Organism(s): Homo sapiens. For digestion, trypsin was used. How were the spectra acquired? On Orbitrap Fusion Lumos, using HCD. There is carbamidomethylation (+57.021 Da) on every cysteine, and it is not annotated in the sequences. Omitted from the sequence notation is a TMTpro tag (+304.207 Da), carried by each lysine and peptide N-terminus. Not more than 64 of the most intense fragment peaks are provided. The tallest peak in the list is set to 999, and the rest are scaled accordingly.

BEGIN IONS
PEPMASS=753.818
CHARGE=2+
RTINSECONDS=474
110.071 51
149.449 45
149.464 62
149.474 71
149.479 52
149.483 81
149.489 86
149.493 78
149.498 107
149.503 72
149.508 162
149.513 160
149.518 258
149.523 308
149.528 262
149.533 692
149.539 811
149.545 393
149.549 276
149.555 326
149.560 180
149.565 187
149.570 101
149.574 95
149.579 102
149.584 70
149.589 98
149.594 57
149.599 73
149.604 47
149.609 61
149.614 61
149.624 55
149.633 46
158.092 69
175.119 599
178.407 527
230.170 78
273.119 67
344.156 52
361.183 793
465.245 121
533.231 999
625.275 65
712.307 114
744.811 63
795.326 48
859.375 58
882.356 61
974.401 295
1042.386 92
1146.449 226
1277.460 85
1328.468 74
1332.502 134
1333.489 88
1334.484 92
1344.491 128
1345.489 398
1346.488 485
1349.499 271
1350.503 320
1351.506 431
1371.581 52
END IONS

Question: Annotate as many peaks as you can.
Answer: 533.231 is y5 | 361.183 is y3 | 175.119 is y1 | 974.401 is b5 | 1146.449 is b7 | 1332.502 is b9 | 465.245 is b1 | 712.307 is b3 | 1042.386 is y9 | 158.092 is y1-NH3 | 273.119 is y2-NH3 | 625.275 is b2 | 744.811 is precursor-H2O++ | 882.356 is y8 | 859.375 is b4 | 344.156 is y3-NH3 | 795.326 is y7

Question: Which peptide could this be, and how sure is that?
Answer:
  CCSFDGDADR, probability 99%

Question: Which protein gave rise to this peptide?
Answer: Phosphoacetylglucosamine mutase (PGM3, O95394), residues 272 to 281.

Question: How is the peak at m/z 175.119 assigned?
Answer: The m/z 175.119 peak is y1, meaning the last residue (R), charge 1+.

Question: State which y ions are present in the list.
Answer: y1, y3, y5, y7, y8 and y9.

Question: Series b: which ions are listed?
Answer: b1, b2, b3, b4, b5, b7 and b9.